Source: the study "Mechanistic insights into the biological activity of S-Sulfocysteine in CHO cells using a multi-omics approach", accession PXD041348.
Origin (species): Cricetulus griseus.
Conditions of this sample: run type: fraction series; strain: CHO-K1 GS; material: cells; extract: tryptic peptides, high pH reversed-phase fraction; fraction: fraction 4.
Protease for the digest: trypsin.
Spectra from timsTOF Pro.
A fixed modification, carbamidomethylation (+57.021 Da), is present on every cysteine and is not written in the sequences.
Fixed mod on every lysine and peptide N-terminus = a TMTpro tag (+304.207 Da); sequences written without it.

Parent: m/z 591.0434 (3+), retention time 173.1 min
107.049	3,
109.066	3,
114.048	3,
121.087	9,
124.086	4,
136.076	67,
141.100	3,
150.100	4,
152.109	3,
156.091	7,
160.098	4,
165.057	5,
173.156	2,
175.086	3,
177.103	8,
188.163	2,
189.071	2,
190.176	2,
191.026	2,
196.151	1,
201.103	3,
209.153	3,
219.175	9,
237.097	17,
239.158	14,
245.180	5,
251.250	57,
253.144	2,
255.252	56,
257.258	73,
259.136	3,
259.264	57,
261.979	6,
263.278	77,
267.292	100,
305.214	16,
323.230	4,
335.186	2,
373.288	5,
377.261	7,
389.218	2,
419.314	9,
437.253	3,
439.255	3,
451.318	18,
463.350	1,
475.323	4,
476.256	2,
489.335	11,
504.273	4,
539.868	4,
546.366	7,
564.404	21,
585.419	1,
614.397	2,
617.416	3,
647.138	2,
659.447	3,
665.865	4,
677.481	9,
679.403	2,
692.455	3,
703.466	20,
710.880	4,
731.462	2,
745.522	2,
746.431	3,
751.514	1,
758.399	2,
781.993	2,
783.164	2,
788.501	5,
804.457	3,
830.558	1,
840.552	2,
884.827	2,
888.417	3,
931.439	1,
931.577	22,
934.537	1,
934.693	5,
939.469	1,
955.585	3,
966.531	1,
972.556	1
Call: ALTLLDYLLK
Probability: 50%
Close rivals: ALTLLDYLIK 50%
Labelled peaks (first sequence): imm(Y) (136.076); whole tag (305.214); y1 (451.318); b2 (489.335); y2 (564.404); y3 (677.481); b4 (703.466); y4 (840.552); b6 (931.577); y5 (955.585)